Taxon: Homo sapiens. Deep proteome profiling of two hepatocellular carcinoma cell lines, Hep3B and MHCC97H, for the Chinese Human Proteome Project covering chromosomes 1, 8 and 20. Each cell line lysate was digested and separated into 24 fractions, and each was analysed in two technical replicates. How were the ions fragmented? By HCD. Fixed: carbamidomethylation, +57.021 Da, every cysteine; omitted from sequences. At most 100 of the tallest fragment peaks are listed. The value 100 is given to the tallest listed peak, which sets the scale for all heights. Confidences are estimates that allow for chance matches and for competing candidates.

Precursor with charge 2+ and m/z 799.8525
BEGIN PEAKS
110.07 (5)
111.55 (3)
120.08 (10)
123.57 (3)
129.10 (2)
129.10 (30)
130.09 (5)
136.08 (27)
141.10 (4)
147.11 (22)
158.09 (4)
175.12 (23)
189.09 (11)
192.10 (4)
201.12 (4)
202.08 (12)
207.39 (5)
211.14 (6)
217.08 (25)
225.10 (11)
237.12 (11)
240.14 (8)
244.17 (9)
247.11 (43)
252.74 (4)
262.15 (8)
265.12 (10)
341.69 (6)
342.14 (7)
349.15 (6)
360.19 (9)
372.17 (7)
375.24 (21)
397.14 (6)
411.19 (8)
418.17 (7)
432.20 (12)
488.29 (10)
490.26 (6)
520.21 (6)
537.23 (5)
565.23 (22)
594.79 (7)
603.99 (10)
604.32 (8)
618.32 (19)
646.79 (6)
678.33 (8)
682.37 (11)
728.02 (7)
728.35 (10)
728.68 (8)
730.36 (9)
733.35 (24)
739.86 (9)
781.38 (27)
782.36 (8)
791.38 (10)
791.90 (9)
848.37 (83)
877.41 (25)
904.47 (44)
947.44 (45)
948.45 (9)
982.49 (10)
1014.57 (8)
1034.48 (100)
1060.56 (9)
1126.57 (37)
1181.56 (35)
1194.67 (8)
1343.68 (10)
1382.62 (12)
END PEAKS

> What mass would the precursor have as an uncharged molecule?
The neutral mass is 1597.690 Da, from (m/z − 1.00728) × 2.

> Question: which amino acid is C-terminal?
It is arginine (R).

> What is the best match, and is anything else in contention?
SESNFSVDDQDLSR
Reliability: 99%
Other candidates: none

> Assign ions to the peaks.
120.08 (immonium F); 158.09 (y1-NH3); 175.12 (y1); 189.09 (a2); 201.12 (int(LS)); 202.08 (int(SN)); 217.08 (b2); 262.15 (y2); 375.24 (y3); 490.26 (y4); 565.23 (b5); 618.32 (y5); 733.35 (y6); 848.37 (y7); 947.44 (y8); 1034.48 (y9); 1181.56 (y10); 1382.62 (y12)

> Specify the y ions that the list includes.
y1, y2, y3, y4, y5, y6, y7, y8, y9, y10 and y12.

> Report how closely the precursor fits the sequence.
Calculated m/z: 799.8501; error: +3.0 ppm.